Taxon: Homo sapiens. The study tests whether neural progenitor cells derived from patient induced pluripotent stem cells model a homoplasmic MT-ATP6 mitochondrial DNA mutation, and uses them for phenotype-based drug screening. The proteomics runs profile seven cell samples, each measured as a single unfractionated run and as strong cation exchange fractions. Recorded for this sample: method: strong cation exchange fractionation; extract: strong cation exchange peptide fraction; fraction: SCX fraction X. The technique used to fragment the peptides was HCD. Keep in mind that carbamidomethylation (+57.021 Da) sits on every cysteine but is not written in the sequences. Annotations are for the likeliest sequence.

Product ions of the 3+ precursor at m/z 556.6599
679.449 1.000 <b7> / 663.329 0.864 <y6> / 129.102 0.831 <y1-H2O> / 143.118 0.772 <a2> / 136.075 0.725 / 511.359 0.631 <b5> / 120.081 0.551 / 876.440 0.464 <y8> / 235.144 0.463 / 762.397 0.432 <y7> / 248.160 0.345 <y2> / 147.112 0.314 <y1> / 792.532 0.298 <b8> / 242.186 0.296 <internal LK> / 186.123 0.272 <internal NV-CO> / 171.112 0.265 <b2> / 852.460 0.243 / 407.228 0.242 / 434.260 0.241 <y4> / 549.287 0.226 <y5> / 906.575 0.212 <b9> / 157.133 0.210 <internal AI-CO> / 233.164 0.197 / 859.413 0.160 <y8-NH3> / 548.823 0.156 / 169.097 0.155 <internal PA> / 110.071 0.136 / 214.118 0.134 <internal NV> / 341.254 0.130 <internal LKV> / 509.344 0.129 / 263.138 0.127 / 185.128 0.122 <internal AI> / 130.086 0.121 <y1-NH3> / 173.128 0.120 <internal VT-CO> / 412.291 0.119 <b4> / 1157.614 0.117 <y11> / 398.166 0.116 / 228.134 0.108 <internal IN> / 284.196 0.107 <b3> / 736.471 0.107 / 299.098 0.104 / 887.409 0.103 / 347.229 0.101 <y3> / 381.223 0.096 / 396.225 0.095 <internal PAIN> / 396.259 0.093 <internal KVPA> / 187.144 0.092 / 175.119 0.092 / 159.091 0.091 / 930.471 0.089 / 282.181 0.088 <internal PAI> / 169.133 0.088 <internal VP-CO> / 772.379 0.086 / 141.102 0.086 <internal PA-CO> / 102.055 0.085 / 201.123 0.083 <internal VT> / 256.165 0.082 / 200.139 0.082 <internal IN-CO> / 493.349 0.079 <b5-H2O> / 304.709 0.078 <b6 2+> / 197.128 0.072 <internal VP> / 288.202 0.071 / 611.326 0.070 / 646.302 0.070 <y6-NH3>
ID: GILKVPAINVNDSVTK
Confidence: near certain, 99%
Molecular formula: C74H130N20O23
Precursor mass error: -2.3 ppm
Share of listed intensity explained: 70%
Bonds covered: 14 of 15
Species: Homo sapiens